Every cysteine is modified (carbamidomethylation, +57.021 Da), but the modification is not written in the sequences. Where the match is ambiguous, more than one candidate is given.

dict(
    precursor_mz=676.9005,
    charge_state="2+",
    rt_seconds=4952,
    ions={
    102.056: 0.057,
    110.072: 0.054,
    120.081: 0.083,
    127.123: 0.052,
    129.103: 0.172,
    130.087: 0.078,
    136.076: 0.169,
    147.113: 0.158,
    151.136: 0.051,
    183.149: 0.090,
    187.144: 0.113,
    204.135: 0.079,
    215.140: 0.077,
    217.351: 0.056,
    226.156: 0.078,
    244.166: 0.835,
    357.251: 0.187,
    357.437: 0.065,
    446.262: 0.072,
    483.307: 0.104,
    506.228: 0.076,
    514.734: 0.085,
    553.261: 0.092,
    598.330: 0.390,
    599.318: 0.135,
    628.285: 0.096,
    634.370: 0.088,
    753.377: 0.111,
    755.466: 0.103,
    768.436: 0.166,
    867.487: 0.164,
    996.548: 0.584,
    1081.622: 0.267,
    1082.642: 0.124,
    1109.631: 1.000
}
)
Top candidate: QAERVIAVELPK, probability 90%
PTMs: none
Calculated mass: 1351.7823 Da
Error: +3.0 ppm
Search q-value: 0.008
Neutral mass: 1351.786 Da
Assignments:
102.056: imm. E
129.103: y1-H2O
130.087: y1-NH3
147.113: y1
226.156: y2-H2O
244.166: y2
357.251: y3
768.436: b7
996.548: b9
1109.631: b10

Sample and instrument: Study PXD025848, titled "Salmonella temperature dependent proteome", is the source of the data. Sample organism: Salmonella enterica subsp. enterica serovar Typhimurium str. 14028S. Protease for the digest: trypsin. Acquired on Q Exactive.